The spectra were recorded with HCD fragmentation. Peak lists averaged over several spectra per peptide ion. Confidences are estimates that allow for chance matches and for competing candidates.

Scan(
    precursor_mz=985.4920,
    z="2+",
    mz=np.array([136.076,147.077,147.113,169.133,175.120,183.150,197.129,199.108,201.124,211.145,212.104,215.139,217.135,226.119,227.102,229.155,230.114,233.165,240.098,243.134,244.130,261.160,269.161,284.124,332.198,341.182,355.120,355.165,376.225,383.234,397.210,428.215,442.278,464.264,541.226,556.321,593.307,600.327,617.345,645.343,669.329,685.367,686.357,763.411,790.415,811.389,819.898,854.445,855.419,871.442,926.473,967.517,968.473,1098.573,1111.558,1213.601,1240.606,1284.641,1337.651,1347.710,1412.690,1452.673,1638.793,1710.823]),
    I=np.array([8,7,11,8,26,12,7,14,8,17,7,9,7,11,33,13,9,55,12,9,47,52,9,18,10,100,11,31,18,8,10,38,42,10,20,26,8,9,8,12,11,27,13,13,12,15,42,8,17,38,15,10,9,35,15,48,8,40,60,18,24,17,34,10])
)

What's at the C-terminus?
Arginine (R).

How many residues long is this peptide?
Residues: 17.

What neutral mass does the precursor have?
It is 1968.969 Da, since (m/z − 1.00728) × 2 gives that value.

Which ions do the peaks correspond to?
175.120 y1 +R, 442.278 y4 +PAV, 556.321 y5 +N, 685.367 y6 +E, 871.442 y7 +W, 1098.573 y9 +LN, 1213.601 y10 +D, 1284.641 y11 +A, 1412.690 y12 +Q, 1638.793 y14 +PE, 819.898 y14 2+, 855.419 y15 2+ +A, 261.160 b2 +LF, 332.198 b3 +A, 686.357 b6 +PEQ, 811.389 y14-NH3 2+, 669.329 b6-NH3, 968.473 b9-NH3, 233.165 a2, 199.108 int(PE-CO), 212.104 int(NP), 227.102 int(PE), 355.165 int(PEQ), 428.215 int(QADL), 541.226 int(PEQAD)

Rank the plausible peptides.
LFAPEQADLNWENPAVR [99%]

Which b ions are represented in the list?
b2, b3 and b6.

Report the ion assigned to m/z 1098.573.
The signal at m/z 1098.573 is annotated y9: the last 9 residues (LNWENPAVR), charge 1+.

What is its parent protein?
Trehalose-6-phosphate hydrolase (treC, P28904), residues 163 to 179.